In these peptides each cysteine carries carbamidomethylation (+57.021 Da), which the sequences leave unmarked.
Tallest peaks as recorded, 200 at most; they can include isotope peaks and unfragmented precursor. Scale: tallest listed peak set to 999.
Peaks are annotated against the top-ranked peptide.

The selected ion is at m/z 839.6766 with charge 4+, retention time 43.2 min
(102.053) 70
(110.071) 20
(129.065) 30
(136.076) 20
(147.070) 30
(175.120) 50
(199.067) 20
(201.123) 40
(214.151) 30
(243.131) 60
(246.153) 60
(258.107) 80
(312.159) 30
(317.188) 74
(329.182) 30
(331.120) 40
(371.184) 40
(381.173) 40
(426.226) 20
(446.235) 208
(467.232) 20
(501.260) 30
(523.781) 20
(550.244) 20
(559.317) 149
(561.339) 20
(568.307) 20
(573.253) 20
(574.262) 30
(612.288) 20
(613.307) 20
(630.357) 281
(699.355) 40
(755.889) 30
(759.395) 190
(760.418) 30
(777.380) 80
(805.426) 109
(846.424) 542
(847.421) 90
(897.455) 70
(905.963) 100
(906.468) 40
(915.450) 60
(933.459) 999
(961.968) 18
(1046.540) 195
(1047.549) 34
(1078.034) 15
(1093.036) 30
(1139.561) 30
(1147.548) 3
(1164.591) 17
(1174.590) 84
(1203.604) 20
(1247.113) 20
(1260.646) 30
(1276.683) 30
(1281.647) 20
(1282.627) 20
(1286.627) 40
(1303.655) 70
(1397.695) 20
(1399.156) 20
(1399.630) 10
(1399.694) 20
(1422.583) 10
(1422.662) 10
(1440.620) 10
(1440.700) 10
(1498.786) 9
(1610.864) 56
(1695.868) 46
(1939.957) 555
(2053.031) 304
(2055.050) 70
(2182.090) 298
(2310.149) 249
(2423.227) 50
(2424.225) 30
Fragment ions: y1 175.120; y2 246.153; y3 317.188; y4 446.235; y5 559.317; y6 630.357; y7 759.395; y8 846.424; y9 933.459; y9^2 467.232; y10 1046.540; y10^2 523.781; y11 1174.590; y12 1303.655; b5 501.260; b7 777.380; b10 1147.548; b11 1260.646; b12 1397.695; b12^2 699.355; b13^2 755.889; b14^2 805.426; b16^2 905.963; b17 1939.957; b18 2053.031; b19 2182.090; b20 2310.149; b21 2423.227; y9-H2O 915.450; y12-NH3 1286.627; y13-NH3 1399.694; y23-NH3^2 1281.647; b6-H2O 612.288; b16-NH3^2 897.455; b17-NH3^2 961.968; b21-NH3^2 1203.604; b22-NH3^2 1247.113; internal LS 201.123; internal EQ 258.107; internal QLS 329.182; immonium H 110.071; y8 isotope 847.421; b16^2 isotope 906.468; y10 isotope 1047.549; b21 isotope 2424.225
Top candidate: KASVDEFPLCIHLVSNELEQLSSEALEAAR
Probability: 99%
Mods: only the fixed ones; Molecular formula: C145H235N39O50S; Monoisotopic mass: 3354.6766 Da; Error: +0.2 ppm; Share of listed intensity explained: 85%; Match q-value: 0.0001; Order not fixed by the main ion series: K1-D5, E6-F7, P8-C10, S15-N16

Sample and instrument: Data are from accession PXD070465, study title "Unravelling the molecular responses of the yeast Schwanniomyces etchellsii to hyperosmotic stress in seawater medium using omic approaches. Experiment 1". Conditions of this sample: organism: Schwanniomyces etchellsii; strain: CECT 11406; material: yeast cells. The protease here was trypsin. Which instrument? TripleTOF 6600+.